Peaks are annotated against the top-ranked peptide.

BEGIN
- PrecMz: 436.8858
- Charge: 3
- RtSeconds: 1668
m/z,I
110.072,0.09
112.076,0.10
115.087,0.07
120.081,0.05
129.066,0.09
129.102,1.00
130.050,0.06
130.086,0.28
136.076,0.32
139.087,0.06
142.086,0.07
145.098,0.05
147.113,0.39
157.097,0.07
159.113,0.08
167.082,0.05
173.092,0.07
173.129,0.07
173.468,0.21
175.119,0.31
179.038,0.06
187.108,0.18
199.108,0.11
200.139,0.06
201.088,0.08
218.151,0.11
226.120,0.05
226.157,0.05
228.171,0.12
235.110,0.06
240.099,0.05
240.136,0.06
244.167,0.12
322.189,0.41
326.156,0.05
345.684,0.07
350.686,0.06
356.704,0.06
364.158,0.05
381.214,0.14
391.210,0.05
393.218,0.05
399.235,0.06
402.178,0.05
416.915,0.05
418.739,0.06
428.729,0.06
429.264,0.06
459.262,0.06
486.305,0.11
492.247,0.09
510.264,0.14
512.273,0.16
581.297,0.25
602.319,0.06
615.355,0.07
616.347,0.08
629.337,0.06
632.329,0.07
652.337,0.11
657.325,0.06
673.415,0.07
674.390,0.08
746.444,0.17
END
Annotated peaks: 147.113 -> y1 +K, 218.151 -> y2 +A, 381.214 -> y3 +Y, 510.264 -> y4 +E, 581.297 -> y5 +A, 652.337 -> y6 +A, 157.097 -> b1 +[Formyl]-K, 136.076 -> b2^2 +N, 399.235 -> b3 +K, 657.325 -> b5 +EE, 130.086 -> y1-17, 200.139 -> y2-18, 492.247 -> y4-18, 129.102 -> a1, 173.092 -> int. EA-28, 201.088 -> int. EA, 235.110 -> int. YA
Best candidate: [Formyl]-KNKEEAAEYAK
Certainty: 0.45
Close rivals: KNK[Formyl]EEAAEYAK (confidence 0.30); K[Formyl]NKEEAAEYAK (confidence 0.05)
From protein: Small ribosomal subunit protein eS6 (RPS6, P62753)
Observed mass: 1307.636 Da

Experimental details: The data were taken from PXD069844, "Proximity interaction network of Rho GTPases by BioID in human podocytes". Taxonomy: Homo sapiens. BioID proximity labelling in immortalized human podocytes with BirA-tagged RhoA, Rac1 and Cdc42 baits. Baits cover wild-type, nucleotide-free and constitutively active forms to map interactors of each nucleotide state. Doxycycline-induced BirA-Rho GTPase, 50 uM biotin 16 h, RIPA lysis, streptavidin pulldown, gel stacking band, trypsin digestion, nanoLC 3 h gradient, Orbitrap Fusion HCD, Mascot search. Sample details: material: immortalized podocytes, streptavidin pulldown; treatment: BioID bait Cdc42; genotype: wild type. For digestion, trypsin was used. The data come from Orbitrap Fusion.